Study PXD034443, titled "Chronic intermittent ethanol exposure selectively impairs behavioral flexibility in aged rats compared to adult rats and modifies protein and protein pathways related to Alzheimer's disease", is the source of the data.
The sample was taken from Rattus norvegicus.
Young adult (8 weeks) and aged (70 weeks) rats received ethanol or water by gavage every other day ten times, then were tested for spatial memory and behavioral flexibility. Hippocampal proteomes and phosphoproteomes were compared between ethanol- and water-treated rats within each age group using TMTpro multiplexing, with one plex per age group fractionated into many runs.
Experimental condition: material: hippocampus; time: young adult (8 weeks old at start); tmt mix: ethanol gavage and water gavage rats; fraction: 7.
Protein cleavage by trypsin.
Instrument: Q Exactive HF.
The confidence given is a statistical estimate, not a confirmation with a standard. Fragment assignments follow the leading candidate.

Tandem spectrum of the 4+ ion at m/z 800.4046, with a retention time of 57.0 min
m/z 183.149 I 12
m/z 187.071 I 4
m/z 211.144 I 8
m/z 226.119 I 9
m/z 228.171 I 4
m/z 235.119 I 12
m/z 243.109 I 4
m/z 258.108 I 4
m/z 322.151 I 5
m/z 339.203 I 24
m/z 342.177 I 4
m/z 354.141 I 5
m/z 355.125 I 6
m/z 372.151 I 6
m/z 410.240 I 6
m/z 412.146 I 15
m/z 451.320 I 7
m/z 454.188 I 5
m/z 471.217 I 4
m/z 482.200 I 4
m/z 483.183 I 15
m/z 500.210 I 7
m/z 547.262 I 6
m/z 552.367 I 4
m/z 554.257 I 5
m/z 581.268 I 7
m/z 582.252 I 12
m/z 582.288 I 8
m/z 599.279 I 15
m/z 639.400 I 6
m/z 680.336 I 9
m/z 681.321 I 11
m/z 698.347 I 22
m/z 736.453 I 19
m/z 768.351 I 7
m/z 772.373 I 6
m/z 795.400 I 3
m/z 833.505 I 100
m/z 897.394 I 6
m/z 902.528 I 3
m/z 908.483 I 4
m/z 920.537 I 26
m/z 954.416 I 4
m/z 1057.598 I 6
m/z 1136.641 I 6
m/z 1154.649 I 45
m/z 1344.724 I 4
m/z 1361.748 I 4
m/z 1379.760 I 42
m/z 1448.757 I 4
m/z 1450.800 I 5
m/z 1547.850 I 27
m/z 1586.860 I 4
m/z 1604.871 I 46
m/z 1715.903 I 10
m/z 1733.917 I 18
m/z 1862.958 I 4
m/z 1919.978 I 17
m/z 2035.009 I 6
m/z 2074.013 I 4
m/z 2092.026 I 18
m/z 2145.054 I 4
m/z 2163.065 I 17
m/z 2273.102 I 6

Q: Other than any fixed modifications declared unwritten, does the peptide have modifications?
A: Yes: a TMTpro tag on K29.

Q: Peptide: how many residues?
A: 29 residues.

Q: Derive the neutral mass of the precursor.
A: Using (m/z − 1.00728) × 4, the mass is 3197.589 Da.

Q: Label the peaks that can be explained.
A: 451.320 [y1+]; 552.367 [y2+]; 639.400 [y3+]; 736.453 [y4+]; 833.505 [y5+]; 920.537 [y6+]; 1057.598 [y7+]; 1154.649 [y8+]; 1379.760 [y10+]; 1450.800 [y11+]; 1547.850 [y12+]; 1604.871 [y13+]; 1733.917 [y14+]; 1862.958 [y15+]; 1919.978 [y16+]; 2035.009 [y17+]; 2092.026 [y18+]; 2163.065 [y19+]; 258.108 [b2+]; 372.151 [b3+]; 500.210 [b5+]; 599.279 [b6+]; 698.347 [b7+]; 795.400 [b8+]; 908.483 [b9+]; 902.528 [y6-H2O+]; 1136.641 [y8-H2O+]; 1361.748 [y10-H2O+]; 1586.860 [y13-H2O+]; 1715.903 [y14-H2O+]; 2074.013 [y18-H2O+]; 2145.054 [y19-H2O+]; 2273.102 [y20-H2O+]; 354.141 [b3-H2O+]; 355.125 [b3-NH3+]; 412.146 [b4-NH3+]; 482.200 [b5-H2O+]; 483.183 [b5-NH3+]; 581.268 [b6-H2O+]; 582.252 [b6-NH3+]; 680.336 [b7-H2O+]; 681.321 [b7-NH3+]; 183.149 [int(PL-CO)]; 187.071 [int(GE)]; 211.144 [int(PL)]; 226.119 [int(PQ)]; 235.119 [int(PH)]; 243.109 [int(NGA)]; 322.151 [int(PHS)]; 339.203 [int(PLQ)]; 342.177 [int(NGAV)]; 410.240 [int(PLQA)]; 547.262 [int(PQPHS)]; 582.288 [int(PLQAGD)]

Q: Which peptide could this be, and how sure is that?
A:
* QENGAVVPLQAGDGEEGPAPQPHSPPSTK[+304.2071] (prob. 99%)

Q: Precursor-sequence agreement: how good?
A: The calculated m/z comes out at 800.4051, for an error of -0.6 ppm.

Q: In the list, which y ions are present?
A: y1, y2, y3, y4, y5, y6, y7, y8, y10, y11, y12, y13, y14, y15, y16, y17, y18 and y19.